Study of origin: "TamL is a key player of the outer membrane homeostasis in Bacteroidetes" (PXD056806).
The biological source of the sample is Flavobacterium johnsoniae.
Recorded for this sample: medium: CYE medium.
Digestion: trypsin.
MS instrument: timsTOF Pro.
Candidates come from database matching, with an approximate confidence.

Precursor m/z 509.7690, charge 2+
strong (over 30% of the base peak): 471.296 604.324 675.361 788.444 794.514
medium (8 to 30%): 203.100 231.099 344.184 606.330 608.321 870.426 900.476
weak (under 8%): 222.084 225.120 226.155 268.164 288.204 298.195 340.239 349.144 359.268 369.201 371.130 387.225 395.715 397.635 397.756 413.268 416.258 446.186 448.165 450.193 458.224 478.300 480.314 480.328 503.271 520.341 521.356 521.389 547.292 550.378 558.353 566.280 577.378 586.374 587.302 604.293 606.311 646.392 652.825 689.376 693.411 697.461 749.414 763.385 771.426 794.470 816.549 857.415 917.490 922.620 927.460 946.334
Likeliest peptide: TELAGMQLR
Certainty: secure, 99%
Modified residues: none
Theoretical neutral mass: 1017.5277 Da
Precursor error: -4.2 ppm
Explained intensity: 49%
Cleavages seen: 6 of 8
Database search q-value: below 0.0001
Neutral mass: 1017.523 Da
Annotation: a2 (203.100); b2 (231.099); y2 (288.204); b3 (344.184); y3 (416.258); y5-17 (587.302); y5 (604.324); y6 (675.361); y7-17 (771.426); y7 (788.444); y8-17 (900.476); y8 (917.490)